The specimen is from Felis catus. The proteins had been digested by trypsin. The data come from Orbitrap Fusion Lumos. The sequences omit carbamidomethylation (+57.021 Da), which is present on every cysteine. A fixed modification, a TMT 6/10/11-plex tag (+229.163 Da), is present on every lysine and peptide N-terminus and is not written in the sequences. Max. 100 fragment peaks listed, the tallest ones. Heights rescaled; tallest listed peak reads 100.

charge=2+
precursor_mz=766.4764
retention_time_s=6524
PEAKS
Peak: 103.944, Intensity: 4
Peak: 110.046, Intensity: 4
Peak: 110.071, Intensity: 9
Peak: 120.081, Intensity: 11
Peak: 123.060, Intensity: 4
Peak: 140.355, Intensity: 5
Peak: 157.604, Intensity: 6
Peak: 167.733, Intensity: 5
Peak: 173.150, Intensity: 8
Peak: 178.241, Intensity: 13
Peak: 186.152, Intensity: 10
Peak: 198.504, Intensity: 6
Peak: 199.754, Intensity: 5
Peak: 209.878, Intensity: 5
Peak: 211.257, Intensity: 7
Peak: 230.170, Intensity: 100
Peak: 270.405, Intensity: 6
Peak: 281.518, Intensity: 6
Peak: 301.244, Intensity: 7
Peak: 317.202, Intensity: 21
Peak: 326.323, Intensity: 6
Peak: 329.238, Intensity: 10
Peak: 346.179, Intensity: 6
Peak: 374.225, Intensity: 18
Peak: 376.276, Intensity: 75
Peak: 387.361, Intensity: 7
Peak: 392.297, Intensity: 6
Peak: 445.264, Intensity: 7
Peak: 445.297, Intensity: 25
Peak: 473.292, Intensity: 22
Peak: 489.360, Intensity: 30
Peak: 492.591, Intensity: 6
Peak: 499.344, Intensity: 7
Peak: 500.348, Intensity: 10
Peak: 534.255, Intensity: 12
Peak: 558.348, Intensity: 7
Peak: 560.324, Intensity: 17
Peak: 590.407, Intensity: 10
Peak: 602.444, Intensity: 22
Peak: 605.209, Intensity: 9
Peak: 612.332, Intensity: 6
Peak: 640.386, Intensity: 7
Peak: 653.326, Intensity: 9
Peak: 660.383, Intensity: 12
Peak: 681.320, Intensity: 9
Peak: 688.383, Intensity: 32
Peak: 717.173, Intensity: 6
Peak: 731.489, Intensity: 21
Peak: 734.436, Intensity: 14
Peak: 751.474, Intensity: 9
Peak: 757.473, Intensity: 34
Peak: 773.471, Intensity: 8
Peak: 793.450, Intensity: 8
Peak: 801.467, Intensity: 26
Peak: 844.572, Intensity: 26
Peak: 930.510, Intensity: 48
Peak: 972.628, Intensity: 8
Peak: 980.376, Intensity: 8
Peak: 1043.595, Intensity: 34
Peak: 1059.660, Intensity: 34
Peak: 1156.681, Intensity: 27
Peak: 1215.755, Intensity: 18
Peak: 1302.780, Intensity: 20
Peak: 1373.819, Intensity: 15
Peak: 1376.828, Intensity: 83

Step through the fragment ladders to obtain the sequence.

The precursor at m/z 766.4764 with charge 2+ has a neutral mass of 1530.938 Da.

From the C-terminus, the y series, with water plus one proton (19.018) as its origin:
y1 376.276: +357.258 = K(+229.16)
y2 489.360: +113.084 = L/I
y3 602.444: +113.084 = L/I
y4 731.489: +129.045 = E
y5 844.572: +113.083 = L/I
y6 972.628: +128.056 = Q
y7 1059.660: +87.032 = S
y? 1215.755: +156.095 = maybe R, or G + V; order not shown
MH+ exceeds the last y ion by 316.19, corresponding to S with the terminal +229.16

b ions read from the N-terminal end; the starting point is a proton (1.007):
b1 317.202: +316.195 = S with the terminal +229.16
b2 374.225: +57.023 = G
b3 473.292: +99.067 = V
b4 560.324: +87.032 = S
b5 688.383: +128.059 = Q
b6 801.467: +113.084 = L/I
b7 930.510: +129.043 = E
b8 1043.595: +113.085 = L/I
b9 1156.681: +113.086 = L/I
From: last b ion; to: whole peptide (MH+ - H2O); difference: 357.25 = K(+229.16)

Matched to SGVSQLELLK, 1530.939 Da calc. Caveat: nothing in these steps tells L from I.

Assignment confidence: secure, 99%
Fragment matches:
376.28 y1
489.36 y2
602.44 y3
731.49 y4
844.57 y5
972.63 y6
1059.66 y7
1215.76 y9
317.20 b1
374.23 b2
473.29 b3
560.32 b4
688.38 b5
801.47 b6
930.51 b7
1043.60 b8
1156.68 b9
445.30 a3
660.38 a5
773.47 a6
757.47 precursor-H2O 2+
230.17 whole tag